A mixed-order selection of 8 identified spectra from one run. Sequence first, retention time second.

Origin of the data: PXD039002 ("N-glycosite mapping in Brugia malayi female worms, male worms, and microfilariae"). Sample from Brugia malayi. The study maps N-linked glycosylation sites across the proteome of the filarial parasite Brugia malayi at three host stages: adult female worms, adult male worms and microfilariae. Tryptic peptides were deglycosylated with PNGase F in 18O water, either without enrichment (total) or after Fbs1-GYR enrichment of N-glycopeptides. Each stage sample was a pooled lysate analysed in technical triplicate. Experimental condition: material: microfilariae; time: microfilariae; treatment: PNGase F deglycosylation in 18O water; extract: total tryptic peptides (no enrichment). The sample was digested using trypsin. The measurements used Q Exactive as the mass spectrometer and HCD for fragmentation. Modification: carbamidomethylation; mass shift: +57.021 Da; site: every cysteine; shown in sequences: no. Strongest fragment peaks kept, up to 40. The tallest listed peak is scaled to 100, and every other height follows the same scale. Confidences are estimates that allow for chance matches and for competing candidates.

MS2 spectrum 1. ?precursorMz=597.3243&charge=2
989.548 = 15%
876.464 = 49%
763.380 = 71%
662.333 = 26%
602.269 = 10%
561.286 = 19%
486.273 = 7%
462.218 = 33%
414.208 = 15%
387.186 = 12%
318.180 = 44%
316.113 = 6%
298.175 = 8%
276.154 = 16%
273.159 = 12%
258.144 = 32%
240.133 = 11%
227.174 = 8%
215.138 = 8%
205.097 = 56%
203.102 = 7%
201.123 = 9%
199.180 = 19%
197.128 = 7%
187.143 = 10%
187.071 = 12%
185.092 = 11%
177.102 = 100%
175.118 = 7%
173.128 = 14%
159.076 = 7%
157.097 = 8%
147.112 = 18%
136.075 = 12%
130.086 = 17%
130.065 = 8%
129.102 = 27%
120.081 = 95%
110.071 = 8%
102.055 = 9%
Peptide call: GFLLTTVGEEK (99%)
Ion assignments: 102.055 is immonium E, 120.081 is immonium F, 129.102 is y(1)-H2O+, 130.086 is y(1)-NH3+, 147.112 is y(1)+, 157.097 is internal-VG, 159.076 is internal-GE-CO, 173.128 is internal-TV-CO, 177.102 is a(2)+, 185.092 is internal-TT-H2O, 187.071 is internal-GE, 187.143 is internal-LT-CO, 197.128 is internal-LT-H2O, 199.180 is internal-LL-CO, 201.123 is internal-TV, 203.102 is internal-TT, 205.097 is b(2)+, 215.138 is internal-LT, 227.174 is internal-LL, 258.144 is y(2)-H2O+, 276.154 is y(2)+, 316.113 is internal-GEE, 318.180 is b(3)+, 387.186 is y(3)-H2O+, 462.218 is y(4)+, 486.273 is y(9)-H2O++, 561.286 is y(5)+, 662.333 is y(6)+, 763.380 is y(7)+, 876.464 is y(8)+, 989.548 is y(9)+
Recorded at 68.6 min

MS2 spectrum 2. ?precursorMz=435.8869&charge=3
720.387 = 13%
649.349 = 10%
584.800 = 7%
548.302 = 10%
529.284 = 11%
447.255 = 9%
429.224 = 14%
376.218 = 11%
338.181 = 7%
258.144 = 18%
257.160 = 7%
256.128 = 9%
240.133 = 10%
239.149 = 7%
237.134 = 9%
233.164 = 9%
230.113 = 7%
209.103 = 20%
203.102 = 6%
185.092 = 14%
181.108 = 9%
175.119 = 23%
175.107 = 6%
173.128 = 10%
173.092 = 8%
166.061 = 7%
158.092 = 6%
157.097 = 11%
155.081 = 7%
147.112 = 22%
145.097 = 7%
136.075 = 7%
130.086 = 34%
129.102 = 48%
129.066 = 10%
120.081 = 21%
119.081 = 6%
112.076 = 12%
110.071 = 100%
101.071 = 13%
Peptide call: M(ox)TTVHATTATQK (99%)
Ion assignments: 101.071 is immonium Q, 110.071 is immonium H, 129.102 is y(1)-H2O+, 130.086 is y(1)-NH3+, 145.097 is internal-AT-CO, 147.112 is y(1)+, 155.081 is internal-AT-H2O, 173.092 is internal-AT, 175.107 is internal-TT-CO, 181.108 is internal-HA-CO, 185.092 is b(2)-CH4SO+, 203.102 is internal-TT, 209.103 is internal-HA, 230.113 is internal-TQ, 237.134 is internal-VH, 257.160 is y(2)-H2O+, 258.144 is y(2)-NH3+, 338.181 is internal-TVH, 376.218 is y(3)+, 429.224 is y(8)++, 447.255 is y(4)+, 529.284 is y(10)++, 548.302 is y(5)+, 649.349 is y(6)+, 720.387 is y(7)+
Recorded at 25.8 min

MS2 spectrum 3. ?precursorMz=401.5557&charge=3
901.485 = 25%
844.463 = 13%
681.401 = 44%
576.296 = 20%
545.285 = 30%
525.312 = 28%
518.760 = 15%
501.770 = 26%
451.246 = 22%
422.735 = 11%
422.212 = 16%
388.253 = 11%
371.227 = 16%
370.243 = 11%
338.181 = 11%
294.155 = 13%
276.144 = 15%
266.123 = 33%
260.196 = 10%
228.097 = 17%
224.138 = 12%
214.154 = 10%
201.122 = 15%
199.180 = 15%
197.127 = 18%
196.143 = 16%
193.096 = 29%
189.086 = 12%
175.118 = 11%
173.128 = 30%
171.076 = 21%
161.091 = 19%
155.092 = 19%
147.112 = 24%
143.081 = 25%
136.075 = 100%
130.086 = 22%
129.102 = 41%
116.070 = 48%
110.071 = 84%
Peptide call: ISTGYGVHQLK (99%)
Ion assignments: 110.071 is immonium H, 129.102 is y(1)-H2O+, 130.086 is y(1)-NH3+, 136.075 is immonium Y, 147.112 is y(1)+, 161.091 is internal-ST-CO, 171.076 is internal-ST-H2O, 173.128 is a(2)+, 189.086 is internal-ST, 201.122 is b(2)+, 260.196 is y(2)+, 266.123 is internal-HQ, 294.155 is internal-GVH, 370.243 is y(3)-H2O+, 371.227 is y(3)-NH3+, 388.253 is y(3)+, 422.212 is internal-GVHQ, 422.735 is y(7)++, 451.246 is y(8)++, 501.770 is y(9)++, 525.312 is y(4)+, 545.285 is y(10)++, 681.401 is y(6)+, 844.463 is y(7)+, 901.485 is y(8)+
Recorded at 38.5 min

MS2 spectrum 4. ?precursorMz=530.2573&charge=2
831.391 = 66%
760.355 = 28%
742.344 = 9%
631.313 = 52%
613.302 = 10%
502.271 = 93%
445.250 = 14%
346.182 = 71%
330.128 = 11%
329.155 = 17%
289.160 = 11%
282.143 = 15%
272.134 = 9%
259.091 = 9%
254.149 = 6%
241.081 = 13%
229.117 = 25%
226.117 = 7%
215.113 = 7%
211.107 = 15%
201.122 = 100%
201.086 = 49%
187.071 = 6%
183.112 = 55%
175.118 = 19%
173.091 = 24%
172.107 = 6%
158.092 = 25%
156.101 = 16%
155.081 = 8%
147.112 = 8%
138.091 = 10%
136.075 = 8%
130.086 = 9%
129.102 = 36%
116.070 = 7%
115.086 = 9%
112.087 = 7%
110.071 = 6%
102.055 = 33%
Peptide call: EVAEEGVGGGR (99%)
Ion assignments: 102.055 is a(1)+, 112.087 is immonium R-NH3, 158.092 is y(1)-NH3+, 173.091 is internal-AE-CO, 175.118 is y(1)+, 187.071 is internal-EG, 201.086 is internal-AE, 201.122 is a(2)+, 211.107 is b(2)-H2O+, 215.113 is y(2)-NH3+, 229.117 is b(2)+, 241.081 is internal-EE-H2O, 259.091 is internal-EE, 272.134 is y(3)-NH3+, 282.143 is b(3)-H2O+, 289.160 is y(3)+, 329.155 is y(4)-NH3+, 330.128 is internal-AEE, 346.182 is y(4)+, 445.250 is y(5)+, 502.271 is y(6)+, 613.302 is y(7)-H2O+, 631.313 is y(7)+, 742.344 is y(8)-H2O+, 760.355 is y(8)+, 831.391 is y(9)+
Recorded at 27.0 min

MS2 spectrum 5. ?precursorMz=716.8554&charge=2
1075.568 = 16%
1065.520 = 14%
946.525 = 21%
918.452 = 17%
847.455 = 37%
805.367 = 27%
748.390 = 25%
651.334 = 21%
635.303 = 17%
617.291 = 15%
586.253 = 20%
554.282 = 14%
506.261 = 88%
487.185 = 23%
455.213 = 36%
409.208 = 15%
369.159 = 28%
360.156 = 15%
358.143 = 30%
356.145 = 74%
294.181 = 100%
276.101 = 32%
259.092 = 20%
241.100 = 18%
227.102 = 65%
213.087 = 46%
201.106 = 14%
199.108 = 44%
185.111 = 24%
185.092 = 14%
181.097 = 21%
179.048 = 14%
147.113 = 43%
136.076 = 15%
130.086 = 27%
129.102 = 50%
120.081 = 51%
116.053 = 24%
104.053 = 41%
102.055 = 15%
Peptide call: MPEEVVIEPDFK (99%)
Ion assignments: 102.055 is immonium E, 104.053 is immonium M, 120.081 is immonium F, 129.102 is y(1)-H2O+, 130.086 is y(1)-NH3+, 147.113 is y(1)+, 185.092 is internal-PD-CO, 199.108 is internal-PE-CO, 201.106 is a(2)+, 213.087 is internal-PD, 227.102 is internal-PE, 259.092 is internal-EE, 294.181 is y(2)+, 356.145 is internal-PEE, 358.143 is b(3)+, 360.156 is internal-PDF, 409.208 is y(3)+, 455.213 is internal-PEEV, 487.185 is b(4)+, 506.261 is y(4)+, 554.282 is internal-PEEVV, 586.253 is b(5)+, 617.291 is y(5)-H2O+, 635.303 is y(5)+, 651.334 is y(11)++, 748.390 is y(6)+, 847.455 is y(7)+, 946.525 is y(8)+, 1075.568 is y(9)+
Recorded at 77.6 min

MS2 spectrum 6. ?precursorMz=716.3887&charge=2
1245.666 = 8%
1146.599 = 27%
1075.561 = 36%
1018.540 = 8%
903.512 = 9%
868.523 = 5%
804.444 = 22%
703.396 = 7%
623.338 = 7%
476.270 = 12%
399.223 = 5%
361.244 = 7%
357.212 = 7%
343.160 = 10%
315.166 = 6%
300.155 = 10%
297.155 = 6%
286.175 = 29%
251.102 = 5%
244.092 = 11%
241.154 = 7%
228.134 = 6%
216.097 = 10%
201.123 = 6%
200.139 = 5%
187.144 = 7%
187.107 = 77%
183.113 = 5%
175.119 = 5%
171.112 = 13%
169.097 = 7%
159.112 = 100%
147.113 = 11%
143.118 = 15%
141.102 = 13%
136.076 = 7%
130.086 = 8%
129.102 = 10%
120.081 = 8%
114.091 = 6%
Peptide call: SVVAGDVTNIDTLK (99%)
Ion assignments: 129.102 is y(1)-H2O+, 130.086 is y(1)-NH3+, 143.118 is internal-VA-CO, 147.113 is y(1)+, 159.112 is a(2)+, 169.097 is b(2)-H2O+, 171.112 is internal-VA, 183.113 is internal-VT-H2O, 187.107 is b(2)+, 200.139 is internal-NI-CO, 201.123 is internal-VT, 216.097 is internal-TN, 228.134 is internal-NI, 244.092 is internal-AGD, 286.175 is b(3)+, 297.155 is internal-VTN-H2O, 315.166 is internal-VTN, 343.160 is internal-NID, 357.212 is b(4)+, 361.244 is y(3)+, 476.270 is y(4)+, 623.338 is y(12)++, 703.396 is y(6)+, 804.444 is y(7)+, 903.512 is y(8)+, 1018.540 is y(9)+, 1075.561 is y(10)+, 1146.599 is y(11)+, 1245.666 is y(12)+
Recorded at 65.9 min

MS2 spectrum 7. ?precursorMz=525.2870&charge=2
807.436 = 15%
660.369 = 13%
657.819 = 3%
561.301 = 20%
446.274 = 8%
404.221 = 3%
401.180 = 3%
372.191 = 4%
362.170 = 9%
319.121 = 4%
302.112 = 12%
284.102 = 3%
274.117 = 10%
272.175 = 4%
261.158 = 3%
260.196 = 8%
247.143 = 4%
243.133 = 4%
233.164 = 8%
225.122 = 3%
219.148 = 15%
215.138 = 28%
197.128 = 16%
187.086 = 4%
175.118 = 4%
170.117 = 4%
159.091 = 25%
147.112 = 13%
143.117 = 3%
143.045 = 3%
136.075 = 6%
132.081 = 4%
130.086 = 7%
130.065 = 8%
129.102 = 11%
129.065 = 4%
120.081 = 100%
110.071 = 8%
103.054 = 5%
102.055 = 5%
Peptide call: ELFVDWLK (99%)
Ion assignments: 102.055 is a(1)+, 120.081 is immonium F, 129.102 is y(1)-H2O+, 130.086 is y(1)-NH3+, 147.112 is y(1)+, 159.091 is immonium W, 215.138 is a(2)+, 219.148 is internal-FV-CO, 225.122 is b(2)-H2O+, 233.164 is internal-LF-CO, 243.133 is b(2)+, 247.143 is internal-FV, 260.196 is y(2)+, 261.158 is internal-LF, 274.117 is internal-DW-CO, 302.112 is internal-DW, 362.170 is internal-FVD, 372.191 is b(3)-H2O+, 401.180 is internal-VDW, 404.221 is y(6)++, 446.274 is y(3)+, 561.301 is y(4)+, 660.369 is y(5)+, 807.436 is y(6)+
Recorded at 112.0 min

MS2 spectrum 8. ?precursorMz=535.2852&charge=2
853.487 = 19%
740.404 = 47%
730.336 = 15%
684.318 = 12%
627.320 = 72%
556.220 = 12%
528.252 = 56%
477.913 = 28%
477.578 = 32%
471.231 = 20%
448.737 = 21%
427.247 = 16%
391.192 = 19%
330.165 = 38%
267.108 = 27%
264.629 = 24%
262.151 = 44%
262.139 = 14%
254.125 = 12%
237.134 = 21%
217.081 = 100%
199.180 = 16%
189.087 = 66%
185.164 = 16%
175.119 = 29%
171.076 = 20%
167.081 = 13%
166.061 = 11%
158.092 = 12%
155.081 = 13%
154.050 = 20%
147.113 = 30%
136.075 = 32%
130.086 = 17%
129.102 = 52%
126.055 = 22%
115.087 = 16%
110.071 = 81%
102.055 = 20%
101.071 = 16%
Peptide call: SEIIVHESR (99%)
Ion assignments: 102.055 is immonium E, 110.071 is immonium H, 158.092 is y(1)-NH3+, 175.119 is y(1)+, 189.087 is a(2)+, 217.081 is b(2)+, 237.134 is internal-VH, 262.151 is y(2)+, 264.629 is y(4)++, 267.108 is internal-HE, 330.165 is b(3)+, 391.192 is y(3)+, 427.247 is y(7)++, 528.252 is y(4)+, 627.320 is y(5)+, 740.404 is y(6)+, 853.487 is y(7)+
Recorded at 30.3 min